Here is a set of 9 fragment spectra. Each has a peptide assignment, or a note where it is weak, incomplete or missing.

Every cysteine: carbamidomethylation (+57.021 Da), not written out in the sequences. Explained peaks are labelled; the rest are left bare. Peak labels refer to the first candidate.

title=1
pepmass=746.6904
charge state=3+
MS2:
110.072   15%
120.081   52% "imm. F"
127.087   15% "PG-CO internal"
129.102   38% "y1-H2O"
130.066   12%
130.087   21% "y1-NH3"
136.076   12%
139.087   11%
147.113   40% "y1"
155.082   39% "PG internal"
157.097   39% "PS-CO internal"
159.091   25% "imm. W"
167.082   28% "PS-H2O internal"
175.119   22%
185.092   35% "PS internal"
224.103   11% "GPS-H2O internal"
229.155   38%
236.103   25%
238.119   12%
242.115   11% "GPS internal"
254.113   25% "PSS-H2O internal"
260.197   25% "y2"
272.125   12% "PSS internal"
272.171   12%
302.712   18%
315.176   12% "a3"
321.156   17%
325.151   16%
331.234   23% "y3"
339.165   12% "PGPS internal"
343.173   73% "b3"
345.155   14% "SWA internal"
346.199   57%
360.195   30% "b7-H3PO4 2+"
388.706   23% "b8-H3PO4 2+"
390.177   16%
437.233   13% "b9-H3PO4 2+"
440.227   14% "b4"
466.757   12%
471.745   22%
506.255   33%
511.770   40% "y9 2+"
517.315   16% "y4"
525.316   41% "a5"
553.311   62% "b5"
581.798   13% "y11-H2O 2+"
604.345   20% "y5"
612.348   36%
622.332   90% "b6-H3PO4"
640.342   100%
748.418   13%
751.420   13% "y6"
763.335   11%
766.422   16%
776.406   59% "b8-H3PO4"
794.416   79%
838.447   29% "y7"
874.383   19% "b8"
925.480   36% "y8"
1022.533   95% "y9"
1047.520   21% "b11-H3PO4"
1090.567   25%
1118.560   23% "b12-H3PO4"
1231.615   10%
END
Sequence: RGEPIS[Phospho]PGPSSAPSSFSWAIK
Est. probability: 0.80
Runners-up: RGEPISPGPS[Phospho]SAPSSFSWAIK (0.10); RGEPISPGPSS[Phospho]APSSFSWAIK (0.10)
The doubt is over which residue is modified.

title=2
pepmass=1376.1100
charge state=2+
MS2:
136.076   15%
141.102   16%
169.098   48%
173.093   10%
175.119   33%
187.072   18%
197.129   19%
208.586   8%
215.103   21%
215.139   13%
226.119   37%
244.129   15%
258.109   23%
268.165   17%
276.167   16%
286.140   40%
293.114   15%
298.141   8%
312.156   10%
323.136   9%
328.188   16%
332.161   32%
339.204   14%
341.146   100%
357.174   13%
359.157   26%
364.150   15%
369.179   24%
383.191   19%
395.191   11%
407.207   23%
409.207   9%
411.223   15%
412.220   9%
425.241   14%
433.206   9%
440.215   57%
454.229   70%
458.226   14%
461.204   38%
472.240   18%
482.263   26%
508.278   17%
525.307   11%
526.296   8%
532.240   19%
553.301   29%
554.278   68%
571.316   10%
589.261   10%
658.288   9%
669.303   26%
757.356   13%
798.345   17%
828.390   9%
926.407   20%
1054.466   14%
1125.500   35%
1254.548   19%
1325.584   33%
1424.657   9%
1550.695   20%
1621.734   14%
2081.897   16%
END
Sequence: no peptide assigned

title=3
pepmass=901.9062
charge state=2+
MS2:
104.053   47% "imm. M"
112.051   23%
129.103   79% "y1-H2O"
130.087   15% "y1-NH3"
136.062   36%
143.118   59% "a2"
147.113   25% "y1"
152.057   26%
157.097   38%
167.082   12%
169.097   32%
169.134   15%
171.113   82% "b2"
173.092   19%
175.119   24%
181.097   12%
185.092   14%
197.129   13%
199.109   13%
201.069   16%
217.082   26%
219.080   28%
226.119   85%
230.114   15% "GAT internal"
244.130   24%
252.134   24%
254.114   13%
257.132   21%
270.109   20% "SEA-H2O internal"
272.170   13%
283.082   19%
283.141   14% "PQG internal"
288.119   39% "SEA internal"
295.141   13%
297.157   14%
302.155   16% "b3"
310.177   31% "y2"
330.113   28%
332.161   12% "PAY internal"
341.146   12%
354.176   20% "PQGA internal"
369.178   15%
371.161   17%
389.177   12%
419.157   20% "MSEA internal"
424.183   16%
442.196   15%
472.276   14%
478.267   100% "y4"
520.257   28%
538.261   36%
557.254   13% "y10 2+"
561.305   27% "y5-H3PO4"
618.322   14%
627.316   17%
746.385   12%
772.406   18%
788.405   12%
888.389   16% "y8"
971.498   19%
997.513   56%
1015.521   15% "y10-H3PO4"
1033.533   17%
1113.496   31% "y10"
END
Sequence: AVMSEATPQGATT[Phospho]PAYK
Est. probability: 0.95

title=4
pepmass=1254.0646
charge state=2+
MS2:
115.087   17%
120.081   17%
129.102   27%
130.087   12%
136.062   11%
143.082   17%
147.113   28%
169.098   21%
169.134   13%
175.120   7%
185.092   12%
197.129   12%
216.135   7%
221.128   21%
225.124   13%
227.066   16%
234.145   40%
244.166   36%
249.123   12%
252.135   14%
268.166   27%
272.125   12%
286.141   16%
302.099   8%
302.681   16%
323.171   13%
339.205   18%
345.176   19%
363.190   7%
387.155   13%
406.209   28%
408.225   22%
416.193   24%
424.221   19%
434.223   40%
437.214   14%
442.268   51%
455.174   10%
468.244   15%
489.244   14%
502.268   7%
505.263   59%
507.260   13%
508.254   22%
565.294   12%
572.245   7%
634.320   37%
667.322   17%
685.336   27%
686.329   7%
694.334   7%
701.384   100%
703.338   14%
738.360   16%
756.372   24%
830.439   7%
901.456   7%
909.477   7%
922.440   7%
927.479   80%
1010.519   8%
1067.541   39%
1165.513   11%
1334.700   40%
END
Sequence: unidentified

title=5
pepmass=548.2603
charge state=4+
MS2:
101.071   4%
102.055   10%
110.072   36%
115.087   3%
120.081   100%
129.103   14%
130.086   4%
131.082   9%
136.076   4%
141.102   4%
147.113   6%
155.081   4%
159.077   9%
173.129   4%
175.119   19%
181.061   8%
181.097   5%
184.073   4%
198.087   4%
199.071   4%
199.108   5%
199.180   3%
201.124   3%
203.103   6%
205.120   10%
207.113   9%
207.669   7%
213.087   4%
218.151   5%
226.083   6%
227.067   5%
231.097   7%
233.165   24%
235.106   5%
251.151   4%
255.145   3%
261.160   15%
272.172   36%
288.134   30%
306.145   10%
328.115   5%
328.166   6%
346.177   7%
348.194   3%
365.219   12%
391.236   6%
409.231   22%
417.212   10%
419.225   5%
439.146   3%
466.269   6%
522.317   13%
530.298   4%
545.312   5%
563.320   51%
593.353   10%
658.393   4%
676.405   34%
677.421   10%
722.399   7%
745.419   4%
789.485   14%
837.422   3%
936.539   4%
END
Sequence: unassigned

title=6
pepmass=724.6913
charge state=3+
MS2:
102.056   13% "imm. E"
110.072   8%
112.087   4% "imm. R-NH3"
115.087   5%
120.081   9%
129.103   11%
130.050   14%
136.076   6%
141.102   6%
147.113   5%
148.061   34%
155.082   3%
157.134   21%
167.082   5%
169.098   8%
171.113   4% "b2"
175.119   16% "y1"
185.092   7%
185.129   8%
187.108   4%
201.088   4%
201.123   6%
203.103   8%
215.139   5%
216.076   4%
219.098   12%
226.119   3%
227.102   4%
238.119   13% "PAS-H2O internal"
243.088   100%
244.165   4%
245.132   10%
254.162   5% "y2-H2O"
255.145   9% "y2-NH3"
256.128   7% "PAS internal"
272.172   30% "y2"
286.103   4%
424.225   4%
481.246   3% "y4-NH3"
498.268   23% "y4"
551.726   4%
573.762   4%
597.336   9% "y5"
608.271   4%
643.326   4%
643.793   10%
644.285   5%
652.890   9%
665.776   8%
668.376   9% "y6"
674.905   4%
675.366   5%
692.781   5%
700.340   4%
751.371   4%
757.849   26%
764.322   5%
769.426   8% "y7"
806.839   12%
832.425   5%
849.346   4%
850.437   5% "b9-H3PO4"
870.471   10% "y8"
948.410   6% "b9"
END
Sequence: LGPSS[Phospho]PSLEPASVTTAVPEPR
Est. probability: 0.55
Runners-up: LGPS[Phospho]SPSLEPASVTTAVPEPR (0.20); LGPSSPS[Phospho]LEPASVTTAVPEPR (0.10); LGPSSPSLEPAS[Phospho]VTTAVPEPR (0.10)
The doubt is over which residue is modified.

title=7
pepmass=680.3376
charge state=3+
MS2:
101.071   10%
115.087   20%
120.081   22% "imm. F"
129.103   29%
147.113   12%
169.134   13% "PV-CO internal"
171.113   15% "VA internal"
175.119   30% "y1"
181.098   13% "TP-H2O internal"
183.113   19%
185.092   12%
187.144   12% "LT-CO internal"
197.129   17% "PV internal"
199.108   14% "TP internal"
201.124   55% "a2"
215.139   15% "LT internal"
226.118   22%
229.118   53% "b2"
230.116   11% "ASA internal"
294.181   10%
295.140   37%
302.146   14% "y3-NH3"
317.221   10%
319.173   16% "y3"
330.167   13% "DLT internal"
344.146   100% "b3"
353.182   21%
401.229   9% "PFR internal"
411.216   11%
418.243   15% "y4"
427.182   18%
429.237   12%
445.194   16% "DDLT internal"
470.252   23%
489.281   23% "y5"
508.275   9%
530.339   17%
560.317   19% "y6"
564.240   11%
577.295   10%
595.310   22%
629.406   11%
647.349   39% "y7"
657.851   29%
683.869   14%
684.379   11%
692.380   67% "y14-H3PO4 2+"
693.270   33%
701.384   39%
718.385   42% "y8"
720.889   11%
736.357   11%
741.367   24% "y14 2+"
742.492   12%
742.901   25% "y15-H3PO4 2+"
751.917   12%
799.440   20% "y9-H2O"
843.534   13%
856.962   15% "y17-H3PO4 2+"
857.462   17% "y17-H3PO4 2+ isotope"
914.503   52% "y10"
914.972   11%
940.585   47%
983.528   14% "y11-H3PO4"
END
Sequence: LDDLTPFRS[Phospho]PVASAAVSGR
Est. probability: 0.90
Runners-up: LDDLT[Phospho]PFRSPVASAAVSGR (0.10)
The doubt is over which residue is modified.

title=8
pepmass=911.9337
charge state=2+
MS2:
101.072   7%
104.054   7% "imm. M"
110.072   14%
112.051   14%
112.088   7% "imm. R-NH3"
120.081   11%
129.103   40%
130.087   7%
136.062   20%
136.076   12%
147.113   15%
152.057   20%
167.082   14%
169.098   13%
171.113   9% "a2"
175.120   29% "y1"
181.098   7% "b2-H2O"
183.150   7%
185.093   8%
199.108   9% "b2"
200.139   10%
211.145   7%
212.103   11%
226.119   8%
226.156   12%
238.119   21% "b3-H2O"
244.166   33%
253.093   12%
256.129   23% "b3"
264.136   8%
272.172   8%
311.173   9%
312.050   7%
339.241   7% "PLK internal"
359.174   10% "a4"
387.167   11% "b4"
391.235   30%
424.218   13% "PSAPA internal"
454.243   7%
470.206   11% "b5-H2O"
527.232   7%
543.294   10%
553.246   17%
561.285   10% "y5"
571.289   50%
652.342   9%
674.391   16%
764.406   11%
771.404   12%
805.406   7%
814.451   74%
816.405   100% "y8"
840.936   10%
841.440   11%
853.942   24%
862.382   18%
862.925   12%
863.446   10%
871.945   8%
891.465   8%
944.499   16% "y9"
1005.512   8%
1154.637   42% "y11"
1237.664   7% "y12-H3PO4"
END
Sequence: PTGMTT[Phospho]PLKPSAPAMSR
Est. probability: 0.85
Runners-up: PTGMT[Phospho]TPLKPSAPAMSR (0.10)
The doubt is over which residue is modified.

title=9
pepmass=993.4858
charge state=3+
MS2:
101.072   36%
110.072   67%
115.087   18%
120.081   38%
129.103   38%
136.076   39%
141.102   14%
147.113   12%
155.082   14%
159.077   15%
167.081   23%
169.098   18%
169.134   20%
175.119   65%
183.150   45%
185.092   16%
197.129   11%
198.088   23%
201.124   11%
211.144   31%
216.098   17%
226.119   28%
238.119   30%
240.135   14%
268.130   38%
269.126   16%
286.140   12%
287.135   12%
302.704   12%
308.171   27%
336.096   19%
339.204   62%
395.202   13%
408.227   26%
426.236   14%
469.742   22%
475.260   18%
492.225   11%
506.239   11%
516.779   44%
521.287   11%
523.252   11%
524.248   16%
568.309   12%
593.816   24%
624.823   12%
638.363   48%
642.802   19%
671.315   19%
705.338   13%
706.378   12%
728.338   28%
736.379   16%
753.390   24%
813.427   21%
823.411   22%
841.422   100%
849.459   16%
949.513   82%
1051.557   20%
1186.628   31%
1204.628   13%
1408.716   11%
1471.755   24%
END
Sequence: unknown

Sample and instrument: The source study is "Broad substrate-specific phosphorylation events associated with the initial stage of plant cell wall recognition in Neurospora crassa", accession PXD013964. Biological source: Neurospora crassa. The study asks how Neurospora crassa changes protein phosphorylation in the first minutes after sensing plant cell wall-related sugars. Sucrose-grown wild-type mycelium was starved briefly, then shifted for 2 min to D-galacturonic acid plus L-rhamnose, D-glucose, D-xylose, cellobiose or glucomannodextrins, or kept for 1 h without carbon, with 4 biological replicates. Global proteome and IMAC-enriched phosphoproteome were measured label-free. Instrument for these spectra: Q Exactive.